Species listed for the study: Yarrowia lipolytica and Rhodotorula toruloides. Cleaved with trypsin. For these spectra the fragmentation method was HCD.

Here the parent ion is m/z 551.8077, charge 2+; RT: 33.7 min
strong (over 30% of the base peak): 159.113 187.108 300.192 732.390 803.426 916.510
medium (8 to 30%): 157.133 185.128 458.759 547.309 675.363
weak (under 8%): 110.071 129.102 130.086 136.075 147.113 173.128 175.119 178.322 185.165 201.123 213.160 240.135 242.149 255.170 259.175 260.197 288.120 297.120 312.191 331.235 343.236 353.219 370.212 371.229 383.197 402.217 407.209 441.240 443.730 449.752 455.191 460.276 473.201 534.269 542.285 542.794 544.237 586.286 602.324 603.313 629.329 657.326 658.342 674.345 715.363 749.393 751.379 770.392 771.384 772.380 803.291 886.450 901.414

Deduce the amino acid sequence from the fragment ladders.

Taking the precursor at m/z 551.8077 with its charge of 2+, we get a neutral mass of 1101.601 Da.

The y series goes from the C-terminus, and its starting value is water plus a proton (19.018):
y1 147.113: +128.095 = K
y2 260.197: +113.084 = L/I
y3 331.235: +71.038 = A
y4 460.276: +129.041 = E
y5 547.309: +87.033 = S
y6 675.363: +128.054 = Q
y7 732.390: +57.027 = G
y8 803.426: +71.036 = A
y9 916.510: +113.084 = L/I
Spacing between the final y ion and MH+: 186.10 = possibly W, or S + V

Series: b; read from: N-terminus; start: a proton (1.007):
b2 187.108: +186.101 = possibly S + V
b3 300.192: +113.084 = L/I
b4 371.229: +71.037 = A
b? 772.380: +401.151 = a gap that this step does not resolve
Gap between the last b ion and the whole peptide (MH+, less water): 312.22 = maybe R + R

Reading, N- to C-terminus: [gap 186.101]LAGQSEALK (unresolved stretches are given as masses). L stands for leucine or isoleucine, which have the same mass.

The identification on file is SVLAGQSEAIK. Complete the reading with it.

- SV: calculated 186.100, observed 186.101
Calculated mass 1101.603 Da; observed 1101.601 Da.

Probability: 0.99
Annotation: y8 803.426, y7 732.390, y9 916.510, a2 159.113, b2 187.108, b3 300.192, y9^2+ 458.759, internal-LA 185.128, y5 547.309, internal-LA-CO 157.133, y6 675.363, y1 147.113, b4 371.229, b8 772.380, y3 331.235, y2 260.197, y1-NH3 130.086, y9-H2O^2+ 449.752, internal-VL-CO 185.165, y1-H2O 129.102, y7-NH3 715.363, y4 460.276, internal-LAGQ 370.212, a4 343.236, b4-H2O 353.219, internal-SEA 288.120, y6-NH3 658.342, y8^2+ 402.217, internal-VL 213.160, internal-LAG 242.149